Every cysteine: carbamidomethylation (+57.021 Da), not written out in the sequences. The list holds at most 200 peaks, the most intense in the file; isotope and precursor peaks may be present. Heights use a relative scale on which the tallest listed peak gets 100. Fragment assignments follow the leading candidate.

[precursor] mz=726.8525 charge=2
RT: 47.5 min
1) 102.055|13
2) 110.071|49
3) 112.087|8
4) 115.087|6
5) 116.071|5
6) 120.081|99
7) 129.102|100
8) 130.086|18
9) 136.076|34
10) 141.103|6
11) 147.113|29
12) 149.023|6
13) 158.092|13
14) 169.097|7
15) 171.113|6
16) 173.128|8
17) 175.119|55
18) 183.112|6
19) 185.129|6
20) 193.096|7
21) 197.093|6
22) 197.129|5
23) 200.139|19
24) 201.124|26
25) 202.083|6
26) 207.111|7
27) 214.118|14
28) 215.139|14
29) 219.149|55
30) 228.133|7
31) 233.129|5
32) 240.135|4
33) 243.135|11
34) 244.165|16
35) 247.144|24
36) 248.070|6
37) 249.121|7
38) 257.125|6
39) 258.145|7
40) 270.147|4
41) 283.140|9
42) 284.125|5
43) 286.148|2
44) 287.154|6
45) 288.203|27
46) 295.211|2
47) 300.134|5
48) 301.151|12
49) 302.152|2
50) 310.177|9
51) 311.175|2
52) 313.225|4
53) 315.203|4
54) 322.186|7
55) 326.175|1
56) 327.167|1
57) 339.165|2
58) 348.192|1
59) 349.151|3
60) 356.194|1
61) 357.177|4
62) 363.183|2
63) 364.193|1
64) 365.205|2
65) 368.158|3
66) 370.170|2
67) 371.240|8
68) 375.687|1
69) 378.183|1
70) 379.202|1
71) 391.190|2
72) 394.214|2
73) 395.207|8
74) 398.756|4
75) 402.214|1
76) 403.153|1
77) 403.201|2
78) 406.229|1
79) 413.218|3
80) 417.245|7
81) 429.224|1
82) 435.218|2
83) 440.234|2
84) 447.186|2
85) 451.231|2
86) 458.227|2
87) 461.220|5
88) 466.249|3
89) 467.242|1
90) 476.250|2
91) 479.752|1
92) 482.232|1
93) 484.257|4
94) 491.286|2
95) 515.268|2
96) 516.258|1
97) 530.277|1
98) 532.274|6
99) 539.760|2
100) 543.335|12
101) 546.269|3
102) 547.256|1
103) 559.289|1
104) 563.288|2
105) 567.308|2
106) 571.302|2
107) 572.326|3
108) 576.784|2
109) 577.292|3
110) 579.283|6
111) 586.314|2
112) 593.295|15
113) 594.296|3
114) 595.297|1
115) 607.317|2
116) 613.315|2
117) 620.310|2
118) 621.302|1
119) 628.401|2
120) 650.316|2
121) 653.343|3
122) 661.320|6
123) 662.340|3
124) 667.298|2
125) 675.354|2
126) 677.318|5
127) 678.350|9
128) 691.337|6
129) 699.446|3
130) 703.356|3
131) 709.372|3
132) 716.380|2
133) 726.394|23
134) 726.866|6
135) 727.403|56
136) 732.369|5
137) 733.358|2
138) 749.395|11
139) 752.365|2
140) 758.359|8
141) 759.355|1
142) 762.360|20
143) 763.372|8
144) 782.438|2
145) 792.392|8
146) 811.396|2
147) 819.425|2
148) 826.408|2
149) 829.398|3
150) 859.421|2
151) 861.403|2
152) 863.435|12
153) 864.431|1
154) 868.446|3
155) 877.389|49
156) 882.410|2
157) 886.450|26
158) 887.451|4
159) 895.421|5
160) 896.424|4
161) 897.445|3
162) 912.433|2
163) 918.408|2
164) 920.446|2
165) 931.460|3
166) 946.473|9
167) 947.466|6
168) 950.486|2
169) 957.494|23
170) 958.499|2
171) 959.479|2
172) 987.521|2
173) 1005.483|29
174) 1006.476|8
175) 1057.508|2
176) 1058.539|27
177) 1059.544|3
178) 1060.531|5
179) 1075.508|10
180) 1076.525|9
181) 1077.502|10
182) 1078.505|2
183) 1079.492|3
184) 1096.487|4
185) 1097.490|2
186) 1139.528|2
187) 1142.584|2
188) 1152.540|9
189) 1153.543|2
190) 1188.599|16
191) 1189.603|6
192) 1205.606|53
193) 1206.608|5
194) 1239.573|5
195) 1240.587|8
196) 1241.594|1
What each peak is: y1 +R at 175.12; y2 +L at 288.20; y3 +E at 417.25; y4 +D at 532.27; y5 +E at 661.32; y6 +T at 762.36; y7 +D at 877.39; y8 +K at 1005.48; y9 +F at 1152.54; y9 2+ at 576.78; y10 +S at 1239.57; y11 2+ +N at 677.32; b2 +VN at 214.12; b3 +S at 301.15; b6 +FKD at 691.34; b7 +T at 792.39; b8 2+ +E at 461.22; y1-NH3 at 158.09; b2-NH3 at 197.09; b3-H2O at 283.14; b3-NH3 at 284.13; b5-NH3 at 559.29; internal NSF at 349.15; E immonium at 102.06; R-NH3 immonium at 112.09; F immonium at 120.08; b3 isotope at 302.15; y9 isotope at 1153.54
Top candidate: VNSFKDTEDELR
Chance of being right: 0.99
Other contenders: none found
Modifications: none
Monoisotopic mass: 1451.6892 Da
Precursor mass error: +0.8 ppm
Matched intensity: 27%
Cleavages seen: 11 of 11
Order not shown by the fragments: none

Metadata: Species of origin: Schistosoma mansoni. Digested with trypsin.